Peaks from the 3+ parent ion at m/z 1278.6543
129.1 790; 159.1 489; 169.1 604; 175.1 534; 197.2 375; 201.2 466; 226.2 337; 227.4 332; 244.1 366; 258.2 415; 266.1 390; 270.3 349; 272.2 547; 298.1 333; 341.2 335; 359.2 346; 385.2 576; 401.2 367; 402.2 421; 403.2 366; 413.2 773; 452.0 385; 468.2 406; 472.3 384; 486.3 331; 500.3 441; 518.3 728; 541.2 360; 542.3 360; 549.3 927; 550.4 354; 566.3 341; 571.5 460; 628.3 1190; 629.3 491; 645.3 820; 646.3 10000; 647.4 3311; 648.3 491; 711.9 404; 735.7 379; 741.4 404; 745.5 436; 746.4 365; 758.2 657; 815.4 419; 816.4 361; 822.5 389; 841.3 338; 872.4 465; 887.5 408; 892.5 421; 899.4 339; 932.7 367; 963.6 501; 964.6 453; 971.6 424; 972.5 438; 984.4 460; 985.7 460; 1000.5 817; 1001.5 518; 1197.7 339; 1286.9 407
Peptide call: DKDGNDIELPVFGSVAEAIKETGADVSIAFVPPAFSK
Reliability: 90%
Could also be: none
PTMs: none; Molecular formula: C173H269N41O57; Explained intensity: 52%; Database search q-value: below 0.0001; Observed mass: 3832.941 Da; Stretches of unproven order: D1-K2, G4-D6, I7-E8, P10-I28, P33-K37
Marked peaks: 646.3 = y_6; 647.4 = y_6 M+1; 628.3 = y_6-H2O; 549.3 = y_5; 645.3 = b_6; 1000.5 = b_9; 129.1 = y_1-H2O; 1001.5 = b_9 M+1; 963.6 = y_9; 745.5 = y_7; 892.5 = y_8; 887.5 = b_8; 244.1 = b_2; 550.4 = y_5 M+1; 359.2 = b_3; 226.2 = b_2-H2O; 341.2 = b_3-H2O

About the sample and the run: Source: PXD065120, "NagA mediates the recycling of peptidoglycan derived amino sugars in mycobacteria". The material is from Mycolicibacterium smegmatis. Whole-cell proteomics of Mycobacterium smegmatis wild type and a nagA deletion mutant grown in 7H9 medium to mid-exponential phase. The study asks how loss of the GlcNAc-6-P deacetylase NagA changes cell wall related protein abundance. Recorded for this sample: material: whole cells; medium: Middlebrook 7H9; time: mid-exponential phase (OD600 0.8); genotype: wild type. Cleavage enzyme: trypsin. Data acquired on Orbitrap Fusion. Fragments were measured at unit resolution, so match them within 0.5 m/z.